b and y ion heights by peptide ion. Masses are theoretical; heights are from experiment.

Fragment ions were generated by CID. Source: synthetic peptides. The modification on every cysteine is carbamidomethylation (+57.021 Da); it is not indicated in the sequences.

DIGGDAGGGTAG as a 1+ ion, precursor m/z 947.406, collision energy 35
419.188 78 <y6>
490.226 65 <y7>
529.225 39 <b6>
586.247 104 <b7>
605.253 13 <y8>
643.268 143 <b8>
662.274 65 <y9>
700.290 195 <b9>
719.295 364 <y10>
801.337 506 <b10>
832.380 39 <y11>
872.374 1000 <b11>

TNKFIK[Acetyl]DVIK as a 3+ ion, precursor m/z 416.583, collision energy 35
147.113 70 <y1>
172.600 10 <b3 2+>
216.098 100 <b2>
246.134 20 <b4 2+>
260.197 110 <y2>
302.676 60 <b5 2+>
322.703 260 <y5 2+>
344.193 50 <b3>
359.265 110 <y3>
379.245 380 <y6 2+>
387.729 220 <b6 2+>
445.243 160 <b7 2+>
452.779 60 <y7 2+>
474.292 660 <y4>
491.261 70 <b4>
494.777 100 <b8 2+>
516.826 890 <y8 2+>
551.319 30 <b9 2+>
573.848 1000 <y9 2+>
604.345 160 <b5>
644.398 290 <y5>
757.482 20 <y6>
889.478 10 <b7>
904.550 30 <y7>
988.546 40 <b8>

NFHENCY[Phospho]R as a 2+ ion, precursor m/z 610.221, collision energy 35
399.178 60 <b3>
479.665 1000 <y6 2+>
528.220 70 <b4>
553.200 150 <y7 2+>
578.179 570 <y3>
642.263 20 <b5>
692.222 170 <y4>
821.265 130 <y5>
958.324 100 <y6>
1045.323 20 <b7>

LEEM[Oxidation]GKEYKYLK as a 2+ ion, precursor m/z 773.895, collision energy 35
243.134 83 <b2>
260.197 83 <y2>
423.260 250 <y3>
551.355 83 <y4>
588.310 333 <y9 2+>
644.300 500 <b10 2+>
652.831 1000 <y10 2+>
700.842 750 <b11 2+>
704.328 83 <b6>
714.419 333 <y5>
717.353 167 <y11 2+>
833.371 167 <b7>
843.461 333 <y6>
996.434 167 <b8>
1028.578 333 <y8>
1124.529 250 <b9>
1287.593 167 <b10>
1400.677 250 <b11>

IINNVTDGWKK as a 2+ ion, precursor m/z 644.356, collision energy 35
227.175 120 <b2>
275.208 50 <y2>
341.218 60 <b3>
455.261 90 <b4>
461.287 50 <y3>
474.251 30 <y8 2+>
518.309 590 <y4>
531.272 1000 <y9 2+>
554.330 270 <b5>
571.304 40 <b10 2+>
587.814 520 <y10 2+>
633.336 150 <y5>
655.377 20 <b6>
734.383 850 <y6>
770.404 230 <b7>
827.426 20 <b8>
833.452 240 <y7>
947.495 230 <y8>
1013.505 100 <b9>
1061.537 780 <y9>
1141.600 70 <b10>
1174.621 20 <y10>